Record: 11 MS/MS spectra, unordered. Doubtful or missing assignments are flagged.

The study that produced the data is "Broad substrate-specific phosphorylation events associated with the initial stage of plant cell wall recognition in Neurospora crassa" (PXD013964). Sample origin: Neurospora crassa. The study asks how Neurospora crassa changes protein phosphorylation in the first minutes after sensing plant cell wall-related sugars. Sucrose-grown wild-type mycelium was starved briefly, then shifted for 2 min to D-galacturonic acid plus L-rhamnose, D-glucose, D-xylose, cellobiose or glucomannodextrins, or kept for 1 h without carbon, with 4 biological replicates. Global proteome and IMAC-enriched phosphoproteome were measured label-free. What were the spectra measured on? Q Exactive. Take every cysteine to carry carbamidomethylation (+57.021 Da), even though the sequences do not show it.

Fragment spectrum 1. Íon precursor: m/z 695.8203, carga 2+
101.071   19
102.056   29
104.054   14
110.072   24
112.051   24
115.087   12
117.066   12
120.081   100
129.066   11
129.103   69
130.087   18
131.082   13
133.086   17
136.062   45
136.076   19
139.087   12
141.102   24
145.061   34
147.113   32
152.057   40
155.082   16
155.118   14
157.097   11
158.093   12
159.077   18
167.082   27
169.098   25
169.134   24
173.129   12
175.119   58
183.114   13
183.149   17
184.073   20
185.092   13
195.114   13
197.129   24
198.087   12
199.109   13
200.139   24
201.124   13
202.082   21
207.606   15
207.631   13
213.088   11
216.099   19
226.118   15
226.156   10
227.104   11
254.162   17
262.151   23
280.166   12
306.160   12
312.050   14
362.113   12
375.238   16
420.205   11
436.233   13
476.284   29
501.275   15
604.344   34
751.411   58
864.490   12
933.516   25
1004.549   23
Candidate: SGGSAS[Phospho]LFQTLSR (very high, 98%)
Mass error: -2.1 ppm
Intensity explained: 38%
Neutral mass: 1389.626 Da
Residues the ladder does not order: S1-G2, S4-S6
Peak identities:
y1 175.119
y2 262.151
y3 375.238
y4 476.284
y5 604.344
y6 751.411
y7 864.490
b2 145.061
b3 202.082
y1-17 158.093
y8-98 933.516
y9-98 1004.549
b3-18 184.073
a2 117.066
int. GSA-18 198.087
int. GSA 216.099
immonium Q 101.071
immonium F 120.081

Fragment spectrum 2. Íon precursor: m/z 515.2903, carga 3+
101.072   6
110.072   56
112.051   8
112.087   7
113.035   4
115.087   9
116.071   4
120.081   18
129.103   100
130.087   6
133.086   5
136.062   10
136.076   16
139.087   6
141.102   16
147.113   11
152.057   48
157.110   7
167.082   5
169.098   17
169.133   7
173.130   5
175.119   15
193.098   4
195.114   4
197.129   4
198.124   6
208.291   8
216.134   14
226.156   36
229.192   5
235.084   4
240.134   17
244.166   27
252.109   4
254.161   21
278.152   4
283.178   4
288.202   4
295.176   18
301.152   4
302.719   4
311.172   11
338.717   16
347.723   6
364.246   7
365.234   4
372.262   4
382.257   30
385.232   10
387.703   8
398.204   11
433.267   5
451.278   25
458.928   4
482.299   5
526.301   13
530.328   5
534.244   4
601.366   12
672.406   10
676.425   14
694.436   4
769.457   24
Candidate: RPKS[Phospho]PKPAAASKPK with an M+1 precursor (very high, 99%)
Intensity explained: 54%
Neutral mass: 1542.849 Da (M+1 peak)
Residues the ladder does not order: R1-P2, S4-K6, A10-S11
Peak identities:
y1 147.113
y2 244.166
y3 372.262
y5 530.328
y6 601.366
y7 672.406
y8 769.457
y8^2 385.232
b2 254.161
b3 382.257
b6^2 387.703
y1-18 129.103
y1-17 130.087
y2-18 226.156
b3-18 364.246
b3-17 365.234
b4-98 451.278
b6-98 676.425
b6-98^2 338.717
precursor-98^3 482.299
int. PAA 240.134
int. AAAS 301.152
int. PAAA 311.172
int. PAAAS 398.204
int. PAAASK 526.301
immonium R-17 112.087

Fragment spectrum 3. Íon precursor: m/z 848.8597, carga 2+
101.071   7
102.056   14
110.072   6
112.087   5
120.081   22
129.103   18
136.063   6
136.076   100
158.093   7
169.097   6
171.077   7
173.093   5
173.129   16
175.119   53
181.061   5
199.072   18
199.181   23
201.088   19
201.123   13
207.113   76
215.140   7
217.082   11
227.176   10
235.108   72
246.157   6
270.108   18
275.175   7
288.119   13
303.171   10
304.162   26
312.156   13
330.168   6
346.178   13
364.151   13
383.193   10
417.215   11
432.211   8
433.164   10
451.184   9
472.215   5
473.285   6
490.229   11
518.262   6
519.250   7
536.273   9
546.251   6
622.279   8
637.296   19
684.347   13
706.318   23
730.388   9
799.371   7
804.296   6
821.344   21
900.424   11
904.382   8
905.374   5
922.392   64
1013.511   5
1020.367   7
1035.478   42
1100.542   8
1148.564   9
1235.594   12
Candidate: YAESLITDS[Phospho]FGEER (very high, 99%)
Mass error: +1.1 ppm
Intensity explained: 77%
Neutral mass: 1695.705 Da
Residues the ladder does not order: Y1-A2, T7-D8, G11-E12
Peak identities:
y1 175.119
y2 304.162
y4 490.229
y5 637.296
y6 804.296
y8 1020.367
b2 235.108
b3 364.151
b4 451.184
y1-17 158.093
y4-18 472.215
y6-98 706.318
y7-98 821.344
y8-98 922.392
y9-98 1035.478
y10-98 1148.564
y11-98 1235.594
a2 207.113
int. AE-28 173.093
int. SL-28 173.129
int. ES-18 199.072
int. LI-28 199.181
int. AE 201.088
int. SL 201.123
int. IT 215.140
int. ES 217.082
int. LI 227.176
int. AES-18 270.108
int. AES 288.119
int. ESL-18 312.156
int. ESL 330.168
immonium E 102.056
immonium R-17 112.087
immonium F 120.081
immonium Y 136.076

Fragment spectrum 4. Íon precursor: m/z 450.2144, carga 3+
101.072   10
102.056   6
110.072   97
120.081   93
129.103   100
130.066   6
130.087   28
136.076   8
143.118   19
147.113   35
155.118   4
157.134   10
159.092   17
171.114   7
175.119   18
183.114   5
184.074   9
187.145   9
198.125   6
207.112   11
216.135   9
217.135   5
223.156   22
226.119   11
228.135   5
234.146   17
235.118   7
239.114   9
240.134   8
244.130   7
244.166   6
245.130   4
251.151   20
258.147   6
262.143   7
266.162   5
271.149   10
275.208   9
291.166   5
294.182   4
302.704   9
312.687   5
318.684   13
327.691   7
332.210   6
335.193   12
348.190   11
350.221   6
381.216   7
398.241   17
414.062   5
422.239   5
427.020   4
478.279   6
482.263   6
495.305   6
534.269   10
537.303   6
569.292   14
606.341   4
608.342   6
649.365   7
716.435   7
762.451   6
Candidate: HKSS[Phospho]FLSFTSK (low, 50%) / HKS[Phospho]SFLSFTSK (very low, 35%) / HKSSFLS[Phospho]FTSK (very low, 15%)
The fragments leave the site open.
Neutral mass: 1347.621 Da
Peak identities, taking the likeliest candidate:
y1 147.113
y2 234.146
y3 335.193
y4 482.263
y5 569.292
b2 266.162
y1-18 129.103
y1-17 130.087
y2-18 216.135
int. FLS 348.190
immonium H 110.072
immonium F 120.081

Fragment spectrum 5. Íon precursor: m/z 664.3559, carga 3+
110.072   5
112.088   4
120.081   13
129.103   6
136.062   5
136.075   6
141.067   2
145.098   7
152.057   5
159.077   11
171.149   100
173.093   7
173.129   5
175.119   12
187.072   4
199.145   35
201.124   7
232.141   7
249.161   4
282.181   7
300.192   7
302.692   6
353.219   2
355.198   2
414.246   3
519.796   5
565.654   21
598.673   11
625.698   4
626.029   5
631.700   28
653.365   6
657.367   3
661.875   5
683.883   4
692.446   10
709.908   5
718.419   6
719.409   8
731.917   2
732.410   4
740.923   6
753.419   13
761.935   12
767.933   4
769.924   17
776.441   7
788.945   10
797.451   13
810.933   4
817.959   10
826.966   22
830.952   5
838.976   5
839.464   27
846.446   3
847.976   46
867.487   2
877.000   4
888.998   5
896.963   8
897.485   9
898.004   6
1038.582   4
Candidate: VVTASIQRPNLSGRLS[Phospho]GR (moderate, 65%) / VVTASIQRPNLS[Phospho]GRLSGR (very low, 30%)
The fragments leave the site open.
Neutral mass: 1990.046 Da
Peak identities, taking the likeliest candidate:
y1 175.119
y2 232.141
y15^2 846.446
y16^2 896.963
b2 199.145
b3 300.192
y4-98 414.246
y10-98 1038.582
y10-98^2 519.796
y12-98^2 661.875
y13-98^2 718.419
y14-98^2 761.935
y15-98^2 797.451
y16-98^2 847.976
b3-18 282.181
b4-18 353.219
b13-18^2 653.365
b14-17^2 731.917
a2 171.149
precursor-98^3 631.700
int. AS-18 141.067
int. TA-28 145.098
int. AS 159.077
int. TA 173.093
int. VT-28 173.129
int. VT 201.124
immonium R-17 112.088

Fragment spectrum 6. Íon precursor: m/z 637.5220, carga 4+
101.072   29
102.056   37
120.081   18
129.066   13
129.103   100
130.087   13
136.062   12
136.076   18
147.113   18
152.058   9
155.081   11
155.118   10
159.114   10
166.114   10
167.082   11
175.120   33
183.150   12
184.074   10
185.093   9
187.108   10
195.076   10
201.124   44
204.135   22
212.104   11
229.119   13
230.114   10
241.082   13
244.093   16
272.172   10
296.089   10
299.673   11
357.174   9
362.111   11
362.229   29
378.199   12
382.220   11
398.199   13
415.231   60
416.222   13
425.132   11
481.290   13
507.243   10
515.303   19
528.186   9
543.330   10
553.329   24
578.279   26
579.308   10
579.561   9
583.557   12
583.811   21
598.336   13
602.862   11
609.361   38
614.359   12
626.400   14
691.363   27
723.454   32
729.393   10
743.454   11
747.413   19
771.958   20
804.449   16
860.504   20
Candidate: unidentified
Neutral mass: 2546.059 Da

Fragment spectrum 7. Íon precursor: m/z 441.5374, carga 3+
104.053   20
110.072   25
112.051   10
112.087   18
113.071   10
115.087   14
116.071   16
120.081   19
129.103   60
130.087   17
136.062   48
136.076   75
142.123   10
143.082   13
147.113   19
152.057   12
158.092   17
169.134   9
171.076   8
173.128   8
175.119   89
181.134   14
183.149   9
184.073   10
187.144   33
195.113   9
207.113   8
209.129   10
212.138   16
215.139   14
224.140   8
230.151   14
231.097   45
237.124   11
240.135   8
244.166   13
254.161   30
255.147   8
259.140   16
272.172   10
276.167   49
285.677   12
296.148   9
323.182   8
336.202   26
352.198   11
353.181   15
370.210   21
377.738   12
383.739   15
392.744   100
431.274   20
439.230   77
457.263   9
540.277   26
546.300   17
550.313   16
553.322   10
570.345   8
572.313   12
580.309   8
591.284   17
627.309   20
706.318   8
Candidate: KTS[Phospho]ALDSTYTR (moderate, 80%) / KT[Phospho]SALDSTYTR (very low, 10%) / KTSALDS[Phospho]TYTR (very low, 5%)
The fragments leave the site open.
Neutral mass: 1321.590 Da
Peak identities, taking the likeliest candidate:
y1 175.119
y2 276.167
y3 439.230
y4 540.277
y5 627.309
b2 230.151
y1-17 158.092
y2-17 259.140
b2-18 212.138
b4-98 370.210
immonium R-17 112.087
immonium Y 136.076

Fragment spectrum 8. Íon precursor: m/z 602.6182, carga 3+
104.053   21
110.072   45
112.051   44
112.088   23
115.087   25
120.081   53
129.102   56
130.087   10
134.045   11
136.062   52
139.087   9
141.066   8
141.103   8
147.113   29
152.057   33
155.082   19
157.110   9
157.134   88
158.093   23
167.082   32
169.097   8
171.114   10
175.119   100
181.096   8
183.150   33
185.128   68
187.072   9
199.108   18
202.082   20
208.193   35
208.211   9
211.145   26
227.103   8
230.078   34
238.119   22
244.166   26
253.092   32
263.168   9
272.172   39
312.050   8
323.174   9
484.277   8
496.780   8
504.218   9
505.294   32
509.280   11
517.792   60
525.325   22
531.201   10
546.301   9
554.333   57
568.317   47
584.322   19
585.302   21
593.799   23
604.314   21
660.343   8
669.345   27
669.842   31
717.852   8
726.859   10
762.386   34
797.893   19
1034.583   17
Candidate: LAADSDTPTELS[Phospho]PRPR (high, 90%) / LAADSDTPT[Phospho]ELSPRPR (very low, 5%)
The fragments leave the site open.
Mass error: -1.6 ppm
Intensity explained: 36%
Neutral mass: 1804.833 Da
Residues the ladder does not order: L1-A2, A3-S12, P13-R14
Peak identities, taking the likeliest candidate:
y1 175.119
y2 272.172
y4 525.325
y4^2 263.168
b2 185.128
y1-18 157.110
y1-17 158.093
y9-98 1034.583
y9-98^2 517.792
y10-98^2 568.317
y12-98^2 669.345
y13-98^2 726.859
y15-98^2 797.893
a2 157.134
immonium R-17 112.088
y12-98^2+i 669.842

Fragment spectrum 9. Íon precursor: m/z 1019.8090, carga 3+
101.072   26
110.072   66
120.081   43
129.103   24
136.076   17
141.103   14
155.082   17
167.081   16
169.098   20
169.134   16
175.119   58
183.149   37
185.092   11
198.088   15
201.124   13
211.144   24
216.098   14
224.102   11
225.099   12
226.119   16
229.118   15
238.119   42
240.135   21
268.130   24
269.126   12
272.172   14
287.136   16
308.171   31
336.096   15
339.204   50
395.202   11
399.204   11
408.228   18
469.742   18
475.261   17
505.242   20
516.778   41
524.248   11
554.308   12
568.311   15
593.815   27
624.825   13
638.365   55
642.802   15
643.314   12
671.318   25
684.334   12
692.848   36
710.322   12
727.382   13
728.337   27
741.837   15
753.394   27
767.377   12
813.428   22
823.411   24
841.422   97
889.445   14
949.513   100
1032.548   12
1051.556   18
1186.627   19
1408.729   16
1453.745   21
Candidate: LGHSEFGLPIQSAAPST[Phospho]PGT[Phospho]PVDSTFKR (moderate, 80%) / LGHSEFGLPIQSAAPS[Phospho]TPGT[Phospho]PVDSTFKR (very low, 15%)
The fragments leave the site open.
Neutral mass: 3056.405 Da
Peak identities, taking the likeliest candidate:
y1 175.119
y5 638.365
y6 753.394
y8 949.513
y8^2 475.261
y11^2 642.802
b3 308.171
b4 395.202
b5 524.248
b6 671.318
b7 728.337
b8 841.422
b9^2 469.742
b10 1051.556
b14 1408.729
y9-98 1032.548
y9-98^2 516.778
y11-98 1186.627
y11-98^2 593.815
b7-18 710.322
b8-18 823.411
b12-18^2 624.825
a6 643.314
a8 813.428
int. AP-28 141.103
int. PG 155.082
int. PS-18 167.081
int. AP 169.098
int. LP-28 183.149
int. PS 185.092
int. QS-18 198.088
int. LP 211.144
int. QS 216.098
int. HS 225.099
int. AAP 240.135
int. QSA-18 269.126
int. QSA 287.136
int. T[Phospho]PG 336.096
int. PIQ 339.204
int. PIQSAA 568.311
immonium Q 101.072
immonium H 110.072
immonium F 120.081

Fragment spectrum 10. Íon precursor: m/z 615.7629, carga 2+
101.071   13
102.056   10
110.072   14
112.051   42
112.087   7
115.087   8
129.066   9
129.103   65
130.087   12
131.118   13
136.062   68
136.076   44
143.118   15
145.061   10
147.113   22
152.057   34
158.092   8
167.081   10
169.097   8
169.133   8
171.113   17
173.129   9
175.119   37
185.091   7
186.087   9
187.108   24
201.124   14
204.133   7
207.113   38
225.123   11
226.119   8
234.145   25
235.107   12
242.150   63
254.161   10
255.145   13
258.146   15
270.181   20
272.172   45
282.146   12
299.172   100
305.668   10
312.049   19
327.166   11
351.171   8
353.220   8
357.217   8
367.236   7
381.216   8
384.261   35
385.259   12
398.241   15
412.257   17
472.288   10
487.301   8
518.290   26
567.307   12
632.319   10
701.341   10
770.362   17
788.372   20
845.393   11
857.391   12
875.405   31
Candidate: SGLSSS[Phospho]CSLPR (moderate, 75%) / SGLSS[Phospho]SCSLPR (very low, 20%)
The fragments leave the site open.
Neutral mass: 1229.511 Da
Peak identities, taking the likeliest candidate:
y1 175.119
y2 272.172
y3 385.259
y4 472.288
y5 632.319
b2 145.061
b3 258.146
y1-17 158.092
y2-18 254.161
y2-17 255.145
y6-98 701.341
y6-98^2 351.171
y7-98 788.372
y8-98 875.405
b4-18 327.166
immonium R-17 112.087

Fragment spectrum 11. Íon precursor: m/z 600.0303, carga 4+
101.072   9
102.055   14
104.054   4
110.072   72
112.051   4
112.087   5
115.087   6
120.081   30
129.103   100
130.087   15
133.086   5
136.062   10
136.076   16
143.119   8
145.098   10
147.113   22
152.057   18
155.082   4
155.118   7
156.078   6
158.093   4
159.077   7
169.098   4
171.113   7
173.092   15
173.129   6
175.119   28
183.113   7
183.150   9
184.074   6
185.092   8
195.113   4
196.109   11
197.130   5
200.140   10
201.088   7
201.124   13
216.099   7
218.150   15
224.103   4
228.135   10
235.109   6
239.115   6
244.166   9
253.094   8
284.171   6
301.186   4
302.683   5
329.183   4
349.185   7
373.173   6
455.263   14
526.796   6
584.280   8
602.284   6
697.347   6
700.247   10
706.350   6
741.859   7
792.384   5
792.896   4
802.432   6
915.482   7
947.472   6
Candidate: no confident match
Neutral mass: 2396.092 Da